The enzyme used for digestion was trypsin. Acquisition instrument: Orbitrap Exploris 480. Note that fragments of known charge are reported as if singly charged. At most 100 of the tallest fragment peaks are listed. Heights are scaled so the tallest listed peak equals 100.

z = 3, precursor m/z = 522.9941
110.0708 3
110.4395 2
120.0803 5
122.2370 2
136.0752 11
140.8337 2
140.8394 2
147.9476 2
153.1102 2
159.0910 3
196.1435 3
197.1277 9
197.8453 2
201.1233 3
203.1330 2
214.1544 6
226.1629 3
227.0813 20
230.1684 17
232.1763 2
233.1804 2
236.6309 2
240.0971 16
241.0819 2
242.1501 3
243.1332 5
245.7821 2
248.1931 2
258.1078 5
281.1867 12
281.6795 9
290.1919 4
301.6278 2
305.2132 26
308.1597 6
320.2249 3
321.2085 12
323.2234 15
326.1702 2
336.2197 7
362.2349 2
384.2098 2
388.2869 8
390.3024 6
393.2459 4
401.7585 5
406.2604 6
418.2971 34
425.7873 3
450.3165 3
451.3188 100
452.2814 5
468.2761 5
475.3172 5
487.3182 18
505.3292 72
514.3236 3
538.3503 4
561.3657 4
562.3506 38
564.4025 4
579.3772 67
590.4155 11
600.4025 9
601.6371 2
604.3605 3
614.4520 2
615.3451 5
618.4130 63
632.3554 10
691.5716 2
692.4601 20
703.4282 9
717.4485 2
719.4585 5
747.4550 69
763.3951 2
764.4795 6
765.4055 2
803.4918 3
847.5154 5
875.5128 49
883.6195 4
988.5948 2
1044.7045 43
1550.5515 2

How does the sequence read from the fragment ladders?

In neutral form, the 3+ precursor at m/z 522.9941 has a mass of 1565.960 Da.

y series (read from the C-terminus; start 19.018, water plus a proton):
y1 451.3188: +432.3010 = K(+304.21)
y2 579.3772: +128.0584 = Q
y3 692.4601: +113.0829 = L/I
MH+ - last y ion: 874.51 = residues not identified by this step

b ladder, read from the N-terminal end, beginning with a proton (1.007):
b1 418.2971: +417.2898 = L/I with the terminal +304.21
b2 505.3292: +87.0321 = S
b3 618.4130: +113.0838 = L/I
b4 747.4550: +129.0420 = E
b5 875.5128: +128.0578 = Q
b6 988.5948: +113.0820 = L/I
MH+ - H2O - last b ion: 560.36 = a gap (could be K(+304.21) + Q, in either order)

Result: [+304.2071]-LSLEQIQK[+304.2071], 1565.964 Da (calculated). These steps cannot tell L from I.

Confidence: very strong, 99%
Peak labels: 201.1233 -> int SL; 214.1544 -> int QI-28; 226.1629 -> y1(2+); 240.0971 -> int EQ-18; 242.1501 -> int QI; 243.1332 -> int LE; 258.1078 -> int EQ; 281.6795 -> y2-17(2+); 290.1919 -> y2(2+); 305.2132 -> cleaved tag; 390.3024 -> a1; 418.2971 -> b1; 451.3188 -> y1; 487.3182 -> b2-18; 505.3292 -> b2; 561.3657 -> y2-18; 562.3506 -> y2-17; 579.3772 -> y2; 590.4155 -> a3; 600.4025 -> b3-18; 618.4130 -> b3; 692.4601 -> y3; 719.4585 -> a4; 747.4550 -> b4; 803.4918 -> y4-17; 847.5154 -> a5; 875.5128 -> b5; 988.5948 -> b6